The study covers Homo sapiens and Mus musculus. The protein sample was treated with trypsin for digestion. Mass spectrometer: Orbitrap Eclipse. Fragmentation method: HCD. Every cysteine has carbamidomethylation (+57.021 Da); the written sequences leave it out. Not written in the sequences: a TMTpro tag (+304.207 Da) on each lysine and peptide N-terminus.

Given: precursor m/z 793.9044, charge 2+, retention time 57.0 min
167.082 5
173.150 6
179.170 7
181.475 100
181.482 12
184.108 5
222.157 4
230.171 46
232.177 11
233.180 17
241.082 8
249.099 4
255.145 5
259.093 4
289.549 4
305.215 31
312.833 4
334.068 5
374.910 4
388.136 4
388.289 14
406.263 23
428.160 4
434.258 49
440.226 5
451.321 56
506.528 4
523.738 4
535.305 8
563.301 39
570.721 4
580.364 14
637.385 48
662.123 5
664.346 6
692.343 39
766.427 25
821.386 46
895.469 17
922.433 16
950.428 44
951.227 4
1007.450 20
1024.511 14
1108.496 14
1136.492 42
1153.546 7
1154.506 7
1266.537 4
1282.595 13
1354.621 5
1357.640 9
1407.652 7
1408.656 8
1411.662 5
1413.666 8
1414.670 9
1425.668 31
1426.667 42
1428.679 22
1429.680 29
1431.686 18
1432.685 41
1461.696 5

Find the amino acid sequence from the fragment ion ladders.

A neutral mass of 1585.794 Da follows from the precursor at m/z 793.9044 with charge 2+.

With water plus a proton (19.018) as the starting point, the y ladder from the C-terminus reads:
y1 451.321: +432.303 = K(+304.21)
y2 580.364: +129.043 = E
y3 637.385: +57.021 = G
y4 766.427: +129.042 = E
y5 895.469: +129.042 = E
y6 1024.511: +129.042 = E
y7 1153.546: +129.035 = E
MH+ minus the last y ion: 433.26 = E with the terminal +304.21

From the N-terminus, the b series, with one proton (1.007) as its origin:
b1 434.258: +433.251 = E with the terminal +304.21
b2 563.301: +129.043 = E
b3 692.343: +129.042 = E
b4 821.386: +129.043 = E
b5 950.428: +129.042 = E
b6 1007.450: +57.022 = G
b7 1136.492: +129.042 = E
From the last b ion to the whole peptide (MH+, less water): 432.30 = K(+304.21)

So the match is EEEEEGEK, and its mass works out to 1585.797 Da.

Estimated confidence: 0.99
What each peak is:
| m/z | ion |
|---|---|
| 451.32 | y1 |
| 434.26 | b1 |
| 637.39 | y3 |
| 821.39 | b4 |
| 950.43 | b5 |
| 1136.49 | b7 |
| 563.30 | b2 |
| 692.34 | b3 |
| 305.22 | tag ion |
| 766.43 | y4 |
| 406.26 | a1 |
| 1007.45 | b6 |
| 895.47 | y5 |
| 922.43 | a5 |
| 1108.50 | a7 |
| 1024.51 | y6 |
| 580.36 | y2 |
| 535.31 | a2 |
| 241.08 | internal-EE-H2O |
| 1153.55 | y7 |
| 664.35 | a3 |
| 388.14 | internal-EEE |
| 259.09 | internal-EE |